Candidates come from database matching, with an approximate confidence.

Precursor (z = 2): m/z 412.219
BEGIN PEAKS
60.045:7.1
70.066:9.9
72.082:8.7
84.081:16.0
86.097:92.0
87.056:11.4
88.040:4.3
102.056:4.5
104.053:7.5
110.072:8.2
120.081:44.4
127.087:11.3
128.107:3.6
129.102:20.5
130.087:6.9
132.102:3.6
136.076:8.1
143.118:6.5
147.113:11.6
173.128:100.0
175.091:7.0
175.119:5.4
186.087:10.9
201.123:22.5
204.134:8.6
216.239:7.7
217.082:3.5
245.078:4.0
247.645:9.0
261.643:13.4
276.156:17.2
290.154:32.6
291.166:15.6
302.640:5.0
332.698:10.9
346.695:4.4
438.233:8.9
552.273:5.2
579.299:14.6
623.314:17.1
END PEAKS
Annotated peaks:
  60.045 a1
  84.081 imm K-NH3
  86.097 imm L/I
  87.056 imm N
  120.081 imm F
  129.102 y1-H2O
  130.087 y1-NH3
  147.113 y1
  173.128 a2
  186.087 int AN
  201.123 b2
  204.134 y2
  291.166 y3
  438.233 y4
  552.273 y5
  623.314 y6
Possible peptides: {"SLANFSGK": "firm, 99%"}
Modified residues: none
Elemental formula: C36H58N10O12
Intensity explained: 65%
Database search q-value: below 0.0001
Protein: Alpha-1,4 glucan phosphorylase (EmuJ_000501500, A0A068XZS0)
Location: 322-329
Taxon: Echinococcus multilocularis
Precursor neutral mass: 822.423 Da

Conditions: The biological source of the sample is Echinococcus multilocularis. Conditions of this sample: material: metacestode vesicle tissue; method: nanoLC C18, Q Exactive, data-dependent label-free. The proteins had been digested by trypsin. MS2 fragmentation method: HCD.